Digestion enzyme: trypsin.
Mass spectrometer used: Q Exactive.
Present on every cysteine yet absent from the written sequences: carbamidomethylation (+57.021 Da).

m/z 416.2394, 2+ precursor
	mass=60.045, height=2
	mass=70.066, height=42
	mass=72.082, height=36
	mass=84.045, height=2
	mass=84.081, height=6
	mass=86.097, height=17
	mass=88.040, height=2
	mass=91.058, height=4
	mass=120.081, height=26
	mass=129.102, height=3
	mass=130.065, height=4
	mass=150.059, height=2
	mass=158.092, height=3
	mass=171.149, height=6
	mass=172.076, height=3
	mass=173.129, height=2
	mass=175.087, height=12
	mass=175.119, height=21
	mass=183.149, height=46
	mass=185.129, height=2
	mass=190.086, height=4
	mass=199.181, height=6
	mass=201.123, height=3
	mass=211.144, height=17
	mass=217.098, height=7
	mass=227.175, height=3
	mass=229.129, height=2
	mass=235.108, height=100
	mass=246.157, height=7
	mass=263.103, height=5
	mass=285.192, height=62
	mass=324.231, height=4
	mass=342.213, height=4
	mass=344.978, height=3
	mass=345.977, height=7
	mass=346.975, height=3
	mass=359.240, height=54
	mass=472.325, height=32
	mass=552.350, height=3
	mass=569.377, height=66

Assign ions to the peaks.
175.119 y1 +R | 246.157 y2 +A | 359.240 y3 +L | 472.325 y4 +I | 569.377 y5 +P | 285.192 y5²⁺ | 263.103 b2 +DF | 158.092 y1-NH3 | 229.129 y2-NH3 | 342.213 y3-NH3 | 552.350 y5-NH3 | 88.040 a1 | 235.108 a2 | 183.149 internal PI-CO | 185.129 internal LA | 199.181 internal IL-CO | 211.144 internal PI | 227.175 internal IL | 70.066 P immonium | 86.097 L/I immonium | 120.081 F immonium

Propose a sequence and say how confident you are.
DFPILAR, probability 99%

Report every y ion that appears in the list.
y1, y2, y3, y4 and y5.

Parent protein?
Cysteine desulfurase (csdB, Q0RH33), residues 32 to 38.

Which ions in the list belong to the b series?
b2.

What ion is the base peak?
At m/z 235.108 the ion is a2, which denotes the first 2 residues (DF), charge 1+, minus CO.